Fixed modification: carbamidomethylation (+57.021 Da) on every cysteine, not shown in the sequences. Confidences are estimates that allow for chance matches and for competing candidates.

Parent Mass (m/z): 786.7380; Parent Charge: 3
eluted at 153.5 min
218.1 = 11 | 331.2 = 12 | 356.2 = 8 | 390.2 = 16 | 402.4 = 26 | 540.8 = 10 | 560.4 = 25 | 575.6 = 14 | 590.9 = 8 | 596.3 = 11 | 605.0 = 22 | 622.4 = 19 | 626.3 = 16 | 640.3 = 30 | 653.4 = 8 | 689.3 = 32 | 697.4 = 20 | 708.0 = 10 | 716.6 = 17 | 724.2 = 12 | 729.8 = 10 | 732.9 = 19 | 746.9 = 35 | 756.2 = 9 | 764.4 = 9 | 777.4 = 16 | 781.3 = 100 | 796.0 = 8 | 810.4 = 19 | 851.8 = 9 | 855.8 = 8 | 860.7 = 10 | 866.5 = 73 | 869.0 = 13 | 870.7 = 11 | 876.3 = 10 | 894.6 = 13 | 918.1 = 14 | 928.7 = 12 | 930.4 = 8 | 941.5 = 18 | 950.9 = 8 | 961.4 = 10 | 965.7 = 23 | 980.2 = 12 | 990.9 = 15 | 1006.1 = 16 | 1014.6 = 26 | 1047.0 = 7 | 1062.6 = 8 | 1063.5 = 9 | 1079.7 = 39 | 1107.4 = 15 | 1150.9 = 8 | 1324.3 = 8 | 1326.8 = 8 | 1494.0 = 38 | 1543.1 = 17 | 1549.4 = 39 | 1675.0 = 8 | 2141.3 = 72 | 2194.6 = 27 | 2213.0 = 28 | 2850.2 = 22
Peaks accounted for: y3 = 331.2; y4 = 402.4; y6 = 622.4; y8 = 866.5; y10 = 1079.7; y10^2+ = 540.8; y11 = 1150.9; y15^2+ = 732.9; b7 = 894.6; b11^2+ = 605.0; b12^2+ = 640.3; b14^2+ = 746.9; b16^2+ = 869.0; b17^2+ = 950.9; b19^2+ = 1014.6; b20 = 2141.3; y15-H2O^2+ = 724.2; b10-H2O^2+ = 560.4; b11-H2O^2+ or b11-NH3^2+ = 596.3; y14^2+ or b13^2+ = 697.4; y9 or b8 = 965.7; y10-NH3 or b20-NH3^2+ = 1062.6
Candidate peptides:
* FKNPLMYAATAANVDEYGAIAK - confident, 98%
Mods: none | Formula: C107H164N26O32S | Calculated monoisotopic mass: 2357.1726 Da | Precursor mass error: +8.3 ppm | Share of listed intensity explained: 43% | Backbone bonds with an ion: 9 of 21 | Organism: Desulfonema limicola | Observed mass: 2357.192 Da | Residues whose order the peaks leave open: F1-Y7, A8-A11, N13-V14, D15-E16, A21-K22

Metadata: The sample was prepared from Desulfonema limicola str. Jadebusen. Experimental condition: strain: Jadebusen; material: cells; extract: whole-cell urea/thiourea lysate, tryptic in-solution digest (shotgun). Proteolysis: trypsin. Measured on Bruker Daltonics amaZon series. Fragment tolerance: 0.5 m/z.